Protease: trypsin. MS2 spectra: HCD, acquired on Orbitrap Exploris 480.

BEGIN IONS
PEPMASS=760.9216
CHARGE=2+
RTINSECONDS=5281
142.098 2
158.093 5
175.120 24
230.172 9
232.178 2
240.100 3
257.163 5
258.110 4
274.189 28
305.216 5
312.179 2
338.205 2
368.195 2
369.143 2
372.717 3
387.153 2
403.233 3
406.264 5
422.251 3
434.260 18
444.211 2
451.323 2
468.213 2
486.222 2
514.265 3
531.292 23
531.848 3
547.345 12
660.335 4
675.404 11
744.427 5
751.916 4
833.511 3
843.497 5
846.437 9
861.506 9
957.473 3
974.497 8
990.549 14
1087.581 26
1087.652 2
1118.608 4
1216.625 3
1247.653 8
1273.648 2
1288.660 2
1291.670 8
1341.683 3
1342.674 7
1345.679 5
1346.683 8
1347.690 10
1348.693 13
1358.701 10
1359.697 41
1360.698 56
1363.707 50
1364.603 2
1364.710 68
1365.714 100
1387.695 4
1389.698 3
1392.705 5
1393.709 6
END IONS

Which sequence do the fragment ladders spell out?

Converting the precursor at m/z 760.9216 (2+) to neutral mass gives 1519.829 Da.

In the y series, reading runs from the C-terminus and begins at water plus a proton (19.018):
y1 175.120: +156.102 = R
y2 274.189: +99.069 = V
y3 403.233: +129.044 = E
y4 531.292: +128.059 = Q
y5 660.335: +129.043 = E
y7 846.437: +186.102 = possibly S + V (order not shown)
y8 974.497: +128.060 = Q
y9 1087.581: +113.084 = L/I
The gap from the last y ion to the whole peptide (MH+) is 433.25, which corresponds to E with the terminal +304.21

b series, read from the N-terminus, starting from a proton (1.007):
b1 434.260: +433.253 = E with the terminal +304.21
b2 547.345: +113.085 = L/I
b3 675.404: +128.059 = Q
b5 861.506: +186.102 = possibly S + V (order not shown)
b6 990.549: +129.043 = E
b7 1118.608: +128.059 = Q
b8 1247.653: +129.045 = E
MH+ less water exceeds the last b ion by 255.17, corresponding to possibly R + V (order not shown)

What the steps support is [TMTpro]-ELQ{186.102}EQEVR; they leave the rest open. I and L are not distinguished.

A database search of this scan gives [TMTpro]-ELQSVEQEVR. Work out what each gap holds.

SV weighs 186.100, for the gap of 186.102.
Peptide mass: 1519.817 Da (calculated).

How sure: high
Interpreted peaks: 158.093 [y1-NH3] | 175.120 [y1] | 257.163 [y2-NH3] | 274.189 [y2] | 305.216 [cleaved tag] | 369.143 [int(EQE-H2O)] | 387.153 [int(EQE)] | 403.233 [y3] | 406.264 [a1] | 434.260 [b1] | 444.211 [int(QSVE)] | 486.222 [int(VEQE)] | 514.265 [y4-NH3] | 531.292 [y4] | 547.345 [b2] | 660.335 [y5] | 675.404 [b3] | 744.427 [b4-H2O] | 751.916 [prec-H2O++] | 833.511 [a5] | 843.497 [b5-H2O] | 846.437 [y7] | 861.506 [b5] | 957.473 [y8-NH3] | 974.497 [y8] | 990.549 [b6] | 1087.581 [y9] | 1118.608 [b7] | 1247.653 [b8]